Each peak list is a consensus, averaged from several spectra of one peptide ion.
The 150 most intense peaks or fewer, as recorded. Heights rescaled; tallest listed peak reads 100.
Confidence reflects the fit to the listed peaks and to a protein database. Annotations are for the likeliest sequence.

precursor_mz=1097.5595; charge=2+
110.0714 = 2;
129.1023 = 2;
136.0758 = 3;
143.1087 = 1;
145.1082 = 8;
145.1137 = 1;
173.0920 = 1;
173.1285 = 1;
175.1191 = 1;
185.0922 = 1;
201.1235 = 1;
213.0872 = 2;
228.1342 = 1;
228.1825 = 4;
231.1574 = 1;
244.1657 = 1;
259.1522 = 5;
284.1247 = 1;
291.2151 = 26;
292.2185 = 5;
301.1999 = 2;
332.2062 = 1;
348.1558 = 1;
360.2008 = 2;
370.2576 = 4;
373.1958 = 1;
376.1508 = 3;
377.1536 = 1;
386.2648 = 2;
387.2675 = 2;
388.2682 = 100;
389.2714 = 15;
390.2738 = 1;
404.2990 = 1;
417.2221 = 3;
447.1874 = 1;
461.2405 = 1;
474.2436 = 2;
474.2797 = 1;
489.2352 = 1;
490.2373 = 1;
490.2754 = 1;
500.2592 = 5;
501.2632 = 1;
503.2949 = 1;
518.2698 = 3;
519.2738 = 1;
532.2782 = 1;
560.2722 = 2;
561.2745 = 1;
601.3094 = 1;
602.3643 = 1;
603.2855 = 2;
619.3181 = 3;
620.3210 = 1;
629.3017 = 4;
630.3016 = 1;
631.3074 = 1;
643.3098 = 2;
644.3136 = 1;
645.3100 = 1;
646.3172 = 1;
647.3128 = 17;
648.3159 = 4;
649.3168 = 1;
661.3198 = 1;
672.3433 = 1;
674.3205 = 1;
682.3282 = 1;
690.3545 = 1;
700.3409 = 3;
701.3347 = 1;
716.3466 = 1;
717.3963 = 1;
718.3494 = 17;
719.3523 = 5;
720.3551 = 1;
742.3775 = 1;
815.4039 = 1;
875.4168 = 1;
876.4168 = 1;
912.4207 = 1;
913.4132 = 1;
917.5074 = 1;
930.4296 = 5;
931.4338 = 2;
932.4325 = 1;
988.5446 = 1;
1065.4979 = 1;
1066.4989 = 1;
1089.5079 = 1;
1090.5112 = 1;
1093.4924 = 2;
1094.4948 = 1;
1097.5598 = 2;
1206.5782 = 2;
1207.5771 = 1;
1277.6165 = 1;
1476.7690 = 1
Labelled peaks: 291.2151 [y_1 +K[iTRAQ4plex]] | 388.2682 [y_2 +P] | 503.2949 [y_3 +D] | 602.3643 [y_4 +V] | 717.3963 [y_5 +D] | 917.5074 [y_7 +TV] | 988.5446 [y_8 +A] | 1476.7690 [y_12] | 259.1522 [b_1 +[iTRAQ4plex]-N] | 360.2008 [b_2 +T] | 417.2221 [b_3 +G] | 518.2698 [b_4 +T] | 647.3128 [b_5 +E] | 718.3494 [b_6 +A] | 815.4039 [b_7 +P] | 930.4296 [b_8 +D] | 1093.4924 [b_9 +Y] | 1206.5782 [b_10 +L] | 1277.6165 [b_11 +A] | 370.2576 [y_2-H2O] | 500.2592 [b_4-H2O] | 629.3017 [b_5-H2O] | 700.3409 [b_6-H2O] | 912.4207 [b_8-H2O] | 231.1574 [a_1] | 332.2062 [a_2] | 490.2754 [a_4] | 619.3181 [a_5] | 690.3545 [a_6] | 1065.4979 [a_9] | 1097.5598 [parent++] | 173.0920 [int(AT)] | 173.1285 [int(TV-CO)] | 185.0922 [int(PD-CO)] | 201.1235 [int(TV)] | 213.0872 [int(PD)] | 284.1247 [int(APD)] | 376.1508 [int(PDY)] | 447.1874 [int(APDY)] | 489.2352 [int(PDYL)] | 560.2722 [int(PDYLA)] | 661.3198 [int(PDYLAT)] | 136.0758 [imm(Y)] | 145.1082 [cleaved tag] | 292.2185 [y_1 isotope] | 377.1536 [int(PDY) isotope] | 389.2714 [y_2 isotope] | 390.2738 [y_2 2nd isotope] | 490.2373 [int(PDYL) isotope] | 501.2632 [b_4-H2O isotope] | 519.2738 [b_4 isotope] | 561.2745 [int(PDYLA) isotope] | 620.3210 [a_5 isotope] | 630.3016 [b_5-H2O isotope] | 631.3074 [b_5-H2O 2nd isotope] | 648.3159 [b_5 isotope] | 649.3168 [b_5 2nd isotope] | 701.3347 [b_6-H2O isotope] | 719.3523 [b_6 isotope] | 720.3551 [b_6 2nd isotope] | 913.4132 [b_8-H2O isotope] | 931.4338 [b_8 isotope] | 932.4325 [b_8 2nd isotope] | 1066.4989 [a_9 isotope] | 1094.4948 [b_9 isotope] | 1207.5771 [b_10 isotope]
Suggested sequence: [iTRAQ4plex]-NTGTEAPDYLATVDVDPK[iTRAQ4plex]
Confidence in the match: firm, 99%
PTMs: an iTRAQ 4-plex tag on the N-terminus and an iTRAQ 4-plex tag on K18
Molecular formula: C90[13C]6H152N22[15N]2O34
Share of listed intensity explained: 88%
Bond coverage: 16 of 17
Residues whose order the peaks leave open: T12-V13

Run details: Biological source: Plasmodium falciparum. Fragmentation was done with HCD.